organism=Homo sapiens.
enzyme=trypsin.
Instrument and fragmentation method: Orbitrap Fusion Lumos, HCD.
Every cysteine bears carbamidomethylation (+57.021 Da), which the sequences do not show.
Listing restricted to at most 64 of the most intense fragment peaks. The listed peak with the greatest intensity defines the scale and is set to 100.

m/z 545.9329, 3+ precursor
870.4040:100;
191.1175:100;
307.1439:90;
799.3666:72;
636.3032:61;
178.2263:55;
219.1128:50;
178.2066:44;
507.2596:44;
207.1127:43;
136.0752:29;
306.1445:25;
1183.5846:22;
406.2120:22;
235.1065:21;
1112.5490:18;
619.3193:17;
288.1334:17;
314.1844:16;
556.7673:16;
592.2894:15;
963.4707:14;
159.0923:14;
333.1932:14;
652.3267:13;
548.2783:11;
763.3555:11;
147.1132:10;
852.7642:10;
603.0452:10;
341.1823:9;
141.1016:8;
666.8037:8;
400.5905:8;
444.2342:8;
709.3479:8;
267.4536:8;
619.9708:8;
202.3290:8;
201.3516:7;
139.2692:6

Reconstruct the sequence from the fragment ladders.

For the precursor at m/z 545.9329 in charge state 3+, the neutral mass is 1634.777 Da.

From a start of water plus a proton (19.018), the y ions read from the C-terminal end:
y1 147.1132: +128.0954 = K
y2 307.1439: +160.0307 = C(+57.02)
y3 406.2120: +99.0681 = V
y4 507.2596: +101.0476 = T
y5 636.3032: +129.0436 = E
y6 799.3666: +163.0634 = Y
y7 870.4040: +71.0374 = A
y? 1112.5490: +242.1450 = possibly E + L/I, or K + N
y? 1183.5846: +71.0356 = A
Last y ion to whole peptide (MH+): 452.20 = a gap that this step does not resolve

b ions in order from the N-terminus, measured from a proton (1.007):
b2 219.1128: +218.1055 = possibly A + F
b3 306.1445: +87.0317 = S

From b 306.1445, y 1183.5846 and the neutral mass: 147.06 = F

Sequence with mass gaps: [gap 218.1055]SFA[gap 242.1450]AYETVCK.

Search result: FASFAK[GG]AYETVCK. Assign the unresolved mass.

- FA: calculated 218.106, observed 218.1055
- K[GG]: calculated 242.138, observed 242.1450
The whole peptide comes to 1634.776 Da, against 1634.777 measured.

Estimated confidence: 99%
Assigned peaks:
Imm-Y 136.0752
y1 147.1132
a2 191.1175
SF-28 internal 207.1127
b2 219.1128
SF internal 235.1065
b3-18 288.1334
b3 306.1445
y2 307.1439
AK[GG] internal 314.1844
y3 406.2120
y4 507.2596
y9^2 592.2894
y5 636.3032
y11^2 709.3479
y6 799.3666
y7 870.4040
y8 1112.5490
y9 1183.5846